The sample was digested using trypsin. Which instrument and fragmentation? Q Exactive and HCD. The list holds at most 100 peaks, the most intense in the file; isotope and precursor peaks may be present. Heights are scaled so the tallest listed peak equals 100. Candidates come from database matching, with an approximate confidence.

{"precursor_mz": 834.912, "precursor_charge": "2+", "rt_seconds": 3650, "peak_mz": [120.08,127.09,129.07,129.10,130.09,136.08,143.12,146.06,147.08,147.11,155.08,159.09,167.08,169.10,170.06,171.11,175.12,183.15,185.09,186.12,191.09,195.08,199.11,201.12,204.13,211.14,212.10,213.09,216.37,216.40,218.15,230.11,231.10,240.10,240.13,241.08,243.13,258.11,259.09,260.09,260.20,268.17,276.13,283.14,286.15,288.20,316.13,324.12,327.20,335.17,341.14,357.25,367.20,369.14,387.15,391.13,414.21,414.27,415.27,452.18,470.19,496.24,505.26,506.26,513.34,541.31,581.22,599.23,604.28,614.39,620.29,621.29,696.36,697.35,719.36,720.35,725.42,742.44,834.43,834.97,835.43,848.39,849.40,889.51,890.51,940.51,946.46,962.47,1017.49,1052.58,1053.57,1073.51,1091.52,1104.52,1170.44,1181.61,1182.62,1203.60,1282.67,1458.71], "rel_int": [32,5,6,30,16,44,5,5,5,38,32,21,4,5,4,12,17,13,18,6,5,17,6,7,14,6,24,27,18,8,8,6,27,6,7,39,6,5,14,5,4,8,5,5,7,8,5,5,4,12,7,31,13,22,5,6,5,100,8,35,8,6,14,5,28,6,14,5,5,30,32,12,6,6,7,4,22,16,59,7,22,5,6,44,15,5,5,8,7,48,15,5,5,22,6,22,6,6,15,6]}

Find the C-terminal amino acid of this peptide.
That is lysine (K).

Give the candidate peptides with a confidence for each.
EEQTEYFQTVGPLK [very high, 99%]

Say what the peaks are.
120.08 immonium F, 127.09 int. GP-28, 129.10 y1-18, 130.09 y1-17, 136.08 immonium Y, 147.11 y1, 155.08 int. GP, 183.15 int. PL-28, 201.12 int. TV, 211.14 int. PL, 212.10 int. QT-18, 230.11 int. QT, 231.10 a2, 241.08 b2-18, 259.09 b2, 260.20 y2, 268.17 int. GPL, 276.13 int. FQ, 357.25 y3, 369.14 b3-18, 387.15 b3, 414.27 y4, 415.27 y4 iso1, 470.19 b4-18, 513.34 y5, 599.23 b5-18, 614.39 y6, 697.35 y12-17^2+, 725.42 y7-17, 742.44 y7, 889.51 y8, 1052.58 y9, 1053.57 y9 iso1, 1181.61 y10, 1182.62 y10 iso1, 1282.67 y11

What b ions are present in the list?
b2 and b3.

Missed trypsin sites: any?
No site was missed.

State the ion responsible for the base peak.
m/z 414.27 is labelled y4, which refers to the last 4 residues (GPLK), charge 1+.